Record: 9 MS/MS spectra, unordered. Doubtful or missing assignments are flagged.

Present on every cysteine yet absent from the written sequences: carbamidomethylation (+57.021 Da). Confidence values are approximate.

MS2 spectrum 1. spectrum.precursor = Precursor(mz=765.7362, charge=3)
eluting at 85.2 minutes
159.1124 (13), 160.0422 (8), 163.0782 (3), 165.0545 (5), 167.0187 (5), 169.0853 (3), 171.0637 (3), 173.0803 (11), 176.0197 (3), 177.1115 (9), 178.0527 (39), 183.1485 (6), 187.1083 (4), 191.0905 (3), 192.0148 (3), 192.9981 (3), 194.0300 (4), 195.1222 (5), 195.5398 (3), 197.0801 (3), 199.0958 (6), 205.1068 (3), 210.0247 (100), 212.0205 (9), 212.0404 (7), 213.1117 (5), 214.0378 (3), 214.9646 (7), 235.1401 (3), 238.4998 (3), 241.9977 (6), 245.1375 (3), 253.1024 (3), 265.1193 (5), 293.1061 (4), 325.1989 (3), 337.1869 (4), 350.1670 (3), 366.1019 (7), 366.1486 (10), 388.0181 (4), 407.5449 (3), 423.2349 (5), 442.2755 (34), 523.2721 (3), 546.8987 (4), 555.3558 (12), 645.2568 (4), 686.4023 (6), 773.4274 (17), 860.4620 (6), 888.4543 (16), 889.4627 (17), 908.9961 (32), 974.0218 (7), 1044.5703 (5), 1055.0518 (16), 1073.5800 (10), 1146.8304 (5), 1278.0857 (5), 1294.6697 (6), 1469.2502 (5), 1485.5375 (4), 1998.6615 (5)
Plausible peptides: unknown

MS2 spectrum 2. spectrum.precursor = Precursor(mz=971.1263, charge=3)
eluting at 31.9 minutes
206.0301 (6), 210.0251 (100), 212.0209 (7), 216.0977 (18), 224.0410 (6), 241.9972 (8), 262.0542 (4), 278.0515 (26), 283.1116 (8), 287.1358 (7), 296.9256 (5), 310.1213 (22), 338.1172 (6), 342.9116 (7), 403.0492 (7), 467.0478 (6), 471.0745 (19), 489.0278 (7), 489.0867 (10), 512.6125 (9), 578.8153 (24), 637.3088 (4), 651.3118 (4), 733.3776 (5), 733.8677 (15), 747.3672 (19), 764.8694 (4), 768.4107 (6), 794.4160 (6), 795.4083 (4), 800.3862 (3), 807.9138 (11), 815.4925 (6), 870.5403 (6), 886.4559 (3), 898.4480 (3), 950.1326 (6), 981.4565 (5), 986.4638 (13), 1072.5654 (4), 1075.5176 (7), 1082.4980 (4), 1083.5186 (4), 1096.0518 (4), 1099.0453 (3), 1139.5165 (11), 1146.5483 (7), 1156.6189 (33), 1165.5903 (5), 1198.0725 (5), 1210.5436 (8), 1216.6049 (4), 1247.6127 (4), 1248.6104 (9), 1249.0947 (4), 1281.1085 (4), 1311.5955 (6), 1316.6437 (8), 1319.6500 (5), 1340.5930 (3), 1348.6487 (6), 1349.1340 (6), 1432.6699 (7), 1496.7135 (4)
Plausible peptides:
- SQAETGEIKGHYLN[Deamidated]ATAGTCEEM[Oxidation]IKR, 35%
- SQAETGEIKGHYLN[Deamidated]ATAGTCEEM[Oxidation]LKR, 35%
- SQAETGEIKGHYLNATAGTCEEM[Oxidation]IKR at M+1, 5%
Fragment assignments for the leading candidate: b2 = 216.0977 | b3 = 287.1358 | b12++ = 651.3118 | y7 = 981.4565 | y9-CH4SO = 1075.5176 | y8 = 1082.4980 | y19-H2O++ = 1096.0518 | y9 = 1139.5165 | y21++ = 1198.0725 | y10 = 1210.5436 | y22-CH4SO++ = 1216.6049 | y11-CH4SO = 1247.6127 | y22++ = 1248.6104 | y11 = 1311.5955 | y24-CH4SO++ = 1316.6437 | y24++ = 1348.6487

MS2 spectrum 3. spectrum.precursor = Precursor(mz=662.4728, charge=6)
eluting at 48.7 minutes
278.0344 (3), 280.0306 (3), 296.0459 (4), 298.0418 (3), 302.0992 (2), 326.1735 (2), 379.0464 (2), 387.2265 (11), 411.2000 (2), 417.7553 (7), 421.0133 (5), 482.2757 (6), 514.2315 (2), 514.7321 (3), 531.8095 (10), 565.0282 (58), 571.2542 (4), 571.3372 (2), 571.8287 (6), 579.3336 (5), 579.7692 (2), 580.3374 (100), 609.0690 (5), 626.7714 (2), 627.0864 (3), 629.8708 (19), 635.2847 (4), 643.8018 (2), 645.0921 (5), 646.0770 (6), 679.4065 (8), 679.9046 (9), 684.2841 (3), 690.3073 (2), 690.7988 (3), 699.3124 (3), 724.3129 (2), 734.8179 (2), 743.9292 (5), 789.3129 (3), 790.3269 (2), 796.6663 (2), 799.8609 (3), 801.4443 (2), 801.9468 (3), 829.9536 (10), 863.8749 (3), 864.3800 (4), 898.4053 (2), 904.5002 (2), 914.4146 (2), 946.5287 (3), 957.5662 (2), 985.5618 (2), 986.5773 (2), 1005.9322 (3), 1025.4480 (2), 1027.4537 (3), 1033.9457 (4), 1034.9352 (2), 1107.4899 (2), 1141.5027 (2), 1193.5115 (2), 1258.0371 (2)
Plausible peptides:
- GQTGGDVNVEMDAAPGVDLSRILN[Deamidated]EMRDQYEQMAEK at M+2, 15%
- GQTGGDVN[Deamidated]VEMDAAPGVDLSRILNEMRDQYEQMAEK at M+2, 10%
- GQTGGDVNVEMDAAPGVDLSRILNEMRDQ[Deamidated]YEQMAEK at M+2, 10%
Fragment assignments for the leading candidate: y9++ = 571.2542 | y7 = 898.4053 | y9 = 1141.5027

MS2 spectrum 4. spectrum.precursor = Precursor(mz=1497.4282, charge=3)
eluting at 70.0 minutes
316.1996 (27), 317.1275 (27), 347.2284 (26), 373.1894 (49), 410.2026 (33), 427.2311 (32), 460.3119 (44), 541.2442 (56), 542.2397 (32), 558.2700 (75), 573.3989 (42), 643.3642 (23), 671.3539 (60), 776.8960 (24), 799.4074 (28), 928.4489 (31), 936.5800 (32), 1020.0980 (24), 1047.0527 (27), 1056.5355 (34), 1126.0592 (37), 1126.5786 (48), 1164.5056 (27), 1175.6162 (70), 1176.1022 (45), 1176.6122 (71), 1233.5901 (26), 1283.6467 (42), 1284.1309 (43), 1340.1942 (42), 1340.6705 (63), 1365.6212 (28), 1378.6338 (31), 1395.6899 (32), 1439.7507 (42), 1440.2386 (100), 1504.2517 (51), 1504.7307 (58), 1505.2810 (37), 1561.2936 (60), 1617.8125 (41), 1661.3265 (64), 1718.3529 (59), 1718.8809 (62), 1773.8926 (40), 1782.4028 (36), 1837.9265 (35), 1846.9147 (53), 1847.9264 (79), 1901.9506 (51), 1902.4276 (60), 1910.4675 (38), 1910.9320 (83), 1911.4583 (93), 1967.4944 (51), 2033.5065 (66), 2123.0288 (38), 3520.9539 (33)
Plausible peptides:
- GQLQMIQEQISNLEAQITDVRQEIECQNQEYSLLLSIK, 90%
Fragment assignments: y3 = 347.2284 | internal LQM = 373.1894 | b4-NH3 = 410.2026 | b4 = 427.2311 | y4 = 460.3119 | b5-NH3 = 541.2442 | b5 = 558.2700 | y5 = 573.3989 | b6 = 671.3539 | b7 = 799.4074 | b8 = 928.4489 | y8 = 936.5800 | y18++ = 1126.0592 | y19++ = 1175.6162 | y21++ = 1283.6467 | y22++ = 1340.1942 | y23-NH3++ = 1395.6899 | y24++ = 1439.7507 | y25++ = 1504.2517 | y27++ = 1617.8125 | y28++ = 1661.3265 | y15 = 1837.9265 | y32-NH3++ = 1901.9506 | y32++ = 1910.4675 | b19-H2O = 2123.0288

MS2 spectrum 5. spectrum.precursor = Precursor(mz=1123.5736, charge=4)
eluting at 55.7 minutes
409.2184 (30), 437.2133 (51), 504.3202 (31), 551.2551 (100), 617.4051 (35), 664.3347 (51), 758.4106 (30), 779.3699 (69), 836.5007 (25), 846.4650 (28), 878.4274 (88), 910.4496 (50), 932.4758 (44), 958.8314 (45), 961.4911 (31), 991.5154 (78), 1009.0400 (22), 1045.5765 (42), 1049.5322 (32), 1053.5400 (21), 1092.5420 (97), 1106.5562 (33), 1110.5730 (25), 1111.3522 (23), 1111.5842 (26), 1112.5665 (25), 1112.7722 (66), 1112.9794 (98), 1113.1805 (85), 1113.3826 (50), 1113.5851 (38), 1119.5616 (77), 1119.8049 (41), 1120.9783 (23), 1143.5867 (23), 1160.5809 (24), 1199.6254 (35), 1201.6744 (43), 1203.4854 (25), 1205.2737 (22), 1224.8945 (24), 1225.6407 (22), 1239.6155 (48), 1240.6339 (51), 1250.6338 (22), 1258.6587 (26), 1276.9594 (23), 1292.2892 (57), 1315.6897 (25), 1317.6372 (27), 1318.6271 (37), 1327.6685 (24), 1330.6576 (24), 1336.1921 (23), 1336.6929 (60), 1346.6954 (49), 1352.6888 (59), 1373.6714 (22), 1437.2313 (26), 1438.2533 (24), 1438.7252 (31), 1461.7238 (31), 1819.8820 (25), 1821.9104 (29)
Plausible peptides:
- LGEHNIDVLEGNEQFINAAKIITH[Oxidation]PNFNGNTLDNDIMLIK, 25%
Fragment assignments: a4 = 409.2184 | b4 = 437.2133 | y4 = 504.3202 | b5 = 551.2551 | y5 = 617.4051 | b6 = 664.3347 | b7 = 779.3699 | y7 = 846.4650 | b8 = 878.4274 | y8 = 961.4911 | b9 = 991.5154 | y32+++ = 1205.2737 | y22-H2O++ = 1240.6339 | b35+++ = 1292.2892 | y12 = 1346.6954 | b37+++ = 1373.6714

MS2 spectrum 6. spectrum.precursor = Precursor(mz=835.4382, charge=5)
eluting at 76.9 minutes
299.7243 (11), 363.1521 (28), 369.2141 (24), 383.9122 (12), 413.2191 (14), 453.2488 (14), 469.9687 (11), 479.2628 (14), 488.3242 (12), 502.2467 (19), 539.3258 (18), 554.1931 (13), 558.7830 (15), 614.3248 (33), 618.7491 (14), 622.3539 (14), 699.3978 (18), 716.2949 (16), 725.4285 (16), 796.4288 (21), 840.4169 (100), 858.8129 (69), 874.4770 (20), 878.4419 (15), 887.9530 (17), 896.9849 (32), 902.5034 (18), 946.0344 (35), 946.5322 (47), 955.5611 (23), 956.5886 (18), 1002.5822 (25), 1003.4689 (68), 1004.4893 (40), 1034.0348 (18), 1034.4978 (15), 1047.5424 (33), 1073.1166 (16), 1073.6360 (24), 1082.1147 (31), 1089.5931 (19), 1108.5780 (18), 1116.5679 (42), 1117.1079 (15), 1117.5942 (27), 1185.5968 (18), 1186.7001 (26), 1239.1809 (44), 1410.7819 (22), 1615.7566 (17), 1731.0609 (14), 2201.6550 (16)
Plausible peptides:
- RTENLPEYIFYDGPPFATGLPHYGHILAGTIKDIVTR at M+1, 90%
Fragment assignments: internal TGLP = 369.2141 | internal PPFA = 413.2191 | y4 = 488.3242 | b8++ = 502.2467 | b9++ = 558.7830 | b5 = 614.3248 | b7 = 840.4169 | y24+++ = 858.8129 | y17++ = 946.0344 | y17++ M+1 = 946.5322 | y9 = 1002.5822 | b8 = 1003.4689 | y10 = 1073.6360 | b9 = 1116.5679 | y21++ = 1117.1079 | y11 = 1186.7001 | y23++ = 1239.1809

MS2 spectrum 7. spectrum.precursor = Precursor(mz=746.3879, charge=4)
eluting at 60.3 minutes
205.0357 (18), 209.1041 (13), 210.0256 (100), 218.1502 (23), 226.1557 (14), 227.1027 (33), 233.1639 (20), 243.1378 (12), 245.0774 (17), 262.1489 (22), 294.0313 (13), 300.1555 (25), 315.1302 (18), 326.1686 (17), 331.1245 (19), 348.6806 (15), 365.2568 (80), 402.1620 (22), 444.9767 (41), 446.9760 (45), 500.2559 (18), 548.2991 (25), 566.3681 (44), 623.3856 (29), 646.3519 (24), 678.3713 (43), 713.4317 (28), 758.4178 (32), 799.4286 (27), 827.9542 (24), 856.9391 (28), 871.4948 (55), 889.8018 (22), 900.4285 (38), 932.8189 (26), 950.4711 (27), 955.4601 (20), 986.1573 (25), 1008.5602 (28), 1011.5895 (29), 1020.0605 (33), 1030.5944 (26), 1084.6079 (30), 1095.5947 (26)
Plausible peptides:
- NAESNAEVKGLDVDALFISHIQVNQAAK at M+1, 85%
- NAESN[Deamidated]AEVKGLDVDALFISHIQVNQAAK, 5%
Deamidation and a 13C precursor both add about 1 Da.
Fragment assignments for the leading candidate: y2 = 218.1502 | internal AEV = 300.1555 | b3 = 315.1302 | internal ESN = 331.1245 | b4 = 402.1620 | y10++ = 548.2991 | y12++ = 678.3713 | y7 = 758.4178 | y15++ = 827.9542 | y8 = 871.4948 | y25+++ = 889.8018 | y26+++ = 932.8189 | y9 = 1008.5602 | y19++ = 1020.0605 | y10 = 1095.5947

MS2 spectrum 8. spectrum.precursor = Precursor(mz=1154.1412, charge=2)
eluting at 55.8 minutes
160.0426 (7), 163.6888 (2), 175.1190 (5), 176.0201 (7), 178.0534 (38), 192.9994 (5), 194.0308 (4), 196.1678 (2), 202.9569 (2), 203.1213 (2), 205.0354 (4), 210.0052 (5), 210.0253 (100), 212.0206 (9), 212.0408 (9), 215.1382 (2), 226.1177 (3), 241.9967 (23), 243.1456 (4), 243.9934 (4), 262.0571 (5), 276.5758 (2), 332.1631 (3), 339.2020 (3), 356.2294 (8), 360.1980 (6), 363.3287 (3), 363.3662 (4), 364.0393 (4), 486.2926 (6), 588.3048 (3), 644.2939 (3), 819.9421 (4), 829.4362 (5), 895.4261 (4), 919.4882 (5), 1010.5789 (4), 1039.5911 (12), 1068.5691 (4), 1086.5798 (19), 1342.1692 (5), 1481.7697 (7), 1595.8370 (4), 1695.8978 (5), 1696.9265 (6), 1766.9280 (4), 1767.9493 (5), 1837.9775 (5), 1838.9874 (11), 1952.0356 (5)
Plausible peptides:
- NKIIAATIENAQPILQIDNAR at M+1, 70%
Fragment assignments: y1 = 175.1190 | b2-NH3 = 226.1177 | b2 = 243.1456 | b3-NH3 = 339.2020 | b3 = 356.2294 | y3 = 360.1980 | y5 = 588.3048 | y17++ = 919.4882 | y9 = 1039.5911 | y13 = 1481.7697 | y15 = 1695.8978 | y16 = 1766.9280 | y17 = 1837.9775 | y17 M+1 = 1838.9874

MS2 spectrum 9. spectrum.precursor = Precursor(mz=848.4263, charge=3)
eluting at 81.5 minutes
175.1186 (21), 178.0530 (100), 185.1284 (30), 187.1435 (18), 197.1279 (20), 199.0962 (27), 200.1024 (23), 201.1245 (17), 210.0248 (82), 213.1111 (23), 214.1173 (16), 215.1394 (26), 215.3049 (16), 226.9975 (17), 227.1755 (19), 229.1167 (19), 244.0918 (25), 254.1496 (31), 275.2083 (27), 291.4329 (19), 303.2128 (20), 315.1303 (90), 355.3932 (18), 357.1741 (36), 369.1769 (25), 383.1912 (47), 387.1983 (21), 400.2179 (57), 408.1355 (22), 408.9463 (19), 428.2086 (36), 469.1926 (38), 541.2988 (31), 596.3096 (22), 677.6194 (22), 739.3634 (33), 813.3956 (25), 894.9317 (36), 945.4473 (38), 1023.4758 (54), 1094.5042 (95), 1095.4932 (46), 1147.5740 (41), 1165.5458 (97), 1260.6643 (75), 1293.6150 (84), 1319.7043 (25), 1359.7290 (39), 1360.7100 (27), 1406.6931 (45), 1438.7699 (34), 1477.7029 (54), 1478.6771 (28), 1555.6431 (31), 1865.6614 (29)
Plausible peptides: no reliable match

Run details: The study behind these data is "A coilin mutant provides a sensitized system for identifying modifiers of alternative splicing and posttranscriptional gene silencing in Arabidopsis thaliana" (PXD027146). Species sampled: Arabidopsis thaliana. 2-week-old seedlings ground in liquid nitrogen, extracted in SPII+ buffer, anti-FLAG M2 or RFP-trap magnetic bead IP; digested peptides run on an Ultimate 3000 nanoLC with a 90 min gradient on a Q Exactive; Proteome Discoverer search against Araport11. Protease used: trypsin. Note that the data were acquired on Q Exactive with HCD fragmentation.